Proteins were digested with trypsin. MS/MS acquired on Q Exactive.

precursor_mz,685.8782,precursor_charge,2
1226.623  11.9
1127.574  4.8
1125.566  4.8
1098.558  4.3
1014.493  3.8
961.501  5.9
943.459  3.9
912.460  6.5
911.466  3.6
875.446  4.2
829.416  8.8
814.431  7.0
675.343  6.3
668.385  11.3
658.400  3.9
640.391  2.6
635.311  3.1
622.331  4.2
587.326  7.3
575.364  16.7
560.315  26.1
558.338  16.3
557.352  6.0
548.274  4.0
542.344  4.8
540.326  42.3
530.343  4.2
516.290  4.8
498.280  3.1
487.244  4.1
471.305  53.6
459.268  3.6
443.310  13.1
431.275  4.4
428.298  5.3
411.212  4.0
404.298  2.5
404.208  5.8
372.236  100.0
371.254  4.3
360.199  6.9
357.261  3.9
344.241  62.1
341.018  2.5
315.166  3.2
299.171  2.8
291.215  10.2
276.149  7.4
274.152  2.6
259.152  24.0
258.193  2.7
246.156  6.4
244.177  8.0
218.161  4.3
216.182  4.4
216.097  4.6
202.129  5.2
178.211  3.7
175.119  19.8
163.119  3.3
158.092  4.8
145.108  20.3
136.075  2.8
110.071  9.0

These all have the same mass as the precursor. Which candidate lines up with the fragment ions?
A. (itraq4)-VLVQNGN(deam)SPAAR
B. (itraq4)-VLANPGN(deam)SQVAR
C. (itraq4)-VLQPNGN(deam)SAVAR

(itraq4)-VLANPGN(deam)SQVAR, candidate B. How many b and y ions match? 6 for A, 12 for B and 7 for C.

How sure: high
Peak annotations:
145.108 → tag ion
158.092 → y1-NH3
175.119 → y1
216.182 → a1
244.177 → b1
246.156 → y2
357.261 → b2
428.298 → b3
542.344 → b4
560.315 → y5
675.343 → y6
829.416 → y8
943.459 → y9
1014.493 → y10
1127.574 → y11